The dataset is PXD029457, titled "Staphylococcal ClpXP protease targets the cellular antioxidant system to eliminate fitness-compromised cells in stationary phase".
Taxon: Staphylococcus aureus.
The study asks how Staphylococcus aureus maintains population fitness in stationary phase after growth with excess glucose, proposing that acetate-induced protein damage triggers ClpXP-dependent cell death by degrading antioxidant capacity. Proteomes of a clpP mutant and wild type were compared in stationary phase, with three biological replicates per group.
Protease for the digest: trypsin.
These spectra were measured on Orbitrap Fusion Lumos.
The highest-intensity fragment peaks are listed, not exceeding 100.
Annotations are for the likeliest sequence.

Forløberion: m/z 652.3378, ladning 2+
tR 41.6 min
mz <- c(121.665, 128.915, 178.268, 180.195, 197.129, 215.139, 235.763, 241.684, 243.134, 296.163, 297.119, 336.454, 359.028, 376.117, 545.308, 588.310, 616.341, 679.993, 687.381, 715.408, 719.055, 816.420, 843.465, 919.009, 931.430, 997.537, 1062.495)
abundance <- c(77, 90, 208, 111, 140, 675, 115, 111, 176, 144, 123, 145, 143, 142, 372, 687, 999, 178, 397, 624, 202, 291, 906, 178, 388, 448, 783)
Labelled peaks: 616.341 = y5, 843.465 = y7, 215.139 = a2, 715.408 = y6, 997.537 = y9-CH4SO, 545.308 = y4, 243.134 = b2, 296.163 = b3-H2O
Interpretation: ELAM(+15.99)QVAEQLR
Match probability: 99%
Other contenders: none close
Formula: C54H94N16O19S
Error: +0.7 ppm
Share of listed intensity explained: 49%
Cleavages seen: 5 of 10
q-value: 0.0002
Precursor neutral mass: 1302.661 Da
Stretches of unproven order: E1-L2, A3-M4, E8-R11